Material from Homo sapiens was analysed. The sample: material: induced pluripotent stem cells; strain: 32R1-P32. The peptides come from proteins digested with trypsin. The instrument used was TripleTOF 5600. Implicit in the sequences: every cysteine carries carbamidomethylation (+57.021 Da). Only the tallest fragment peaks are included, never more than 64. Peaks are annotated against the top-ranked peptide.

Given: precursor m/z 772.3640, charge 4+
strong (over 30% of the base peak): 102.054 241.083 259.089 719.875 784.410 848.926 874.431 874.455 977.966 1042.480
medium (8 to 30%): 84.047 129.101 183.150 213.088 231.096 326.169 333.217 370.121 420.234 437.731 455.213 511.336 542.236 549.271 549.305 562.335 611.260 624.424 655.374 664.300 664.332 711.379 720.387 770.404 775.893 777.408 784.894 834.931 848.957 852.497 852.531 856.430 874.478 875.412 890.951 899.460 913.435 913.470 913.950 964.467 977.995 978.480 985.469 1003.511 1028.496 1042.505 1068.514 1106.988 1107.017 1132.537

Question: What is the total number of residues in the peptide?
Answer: Its length is 26 residues.

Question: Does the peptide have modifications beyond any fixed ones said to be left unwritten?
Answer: No, there is none to report.

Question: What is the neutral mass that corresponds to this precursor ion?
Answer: Applying (m/z − 1.00728) × 4 yields 3085.427 Da.

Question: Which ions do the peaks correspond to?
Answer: {"immonium E": 102.054, "y1-H2O": 129.101, "int(PLD)": 326.169, "y3": 333.217, "y8²⁺": 437.731, "int(EPLD)": 455.213, "b4": 511.336, "b9²⁺": 562.335, "b5": 624.424, "b11²⁺": 655.374, "b12-NH3²⁺": 711.379, "b12²⁺": 719.875, "b13-NH3²⁺": 775.893, "y7": 777.408, "b13²⁺": 784.410, "b14²⁺": 848.926, "b7": 852.531, "y8-H2O": 856.430, "y8": 874.455, "b15²⁺": 913.435, "b16²⁺": 977.966, "y9-H2O": 985.469, "y9": 1003.511, "b17²⁺": 1042.505, "b18²⁺": 1107.017, "y10": 1132.537}

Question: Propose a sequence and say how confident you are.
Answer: RLLQIIDRDGEEEEEEEEPLDESSVK - 99%

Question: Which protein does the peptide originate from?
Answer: Beta-catenin-like protein 1 (CTNNBL1, Q8WYA6), residues 58 to 83.

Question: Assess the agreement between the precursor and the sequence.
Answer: The error is -9.9 ppm, given a calculated m/z of 772.3717.

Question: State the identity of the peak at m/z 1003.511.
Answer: The peak at m/z 1003.511 is assigned to y9, which represents the last 9 residues (EPLDESSVK), charge 1+.

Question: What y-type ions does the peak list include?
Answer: y3, y7, y8, y9 and y10.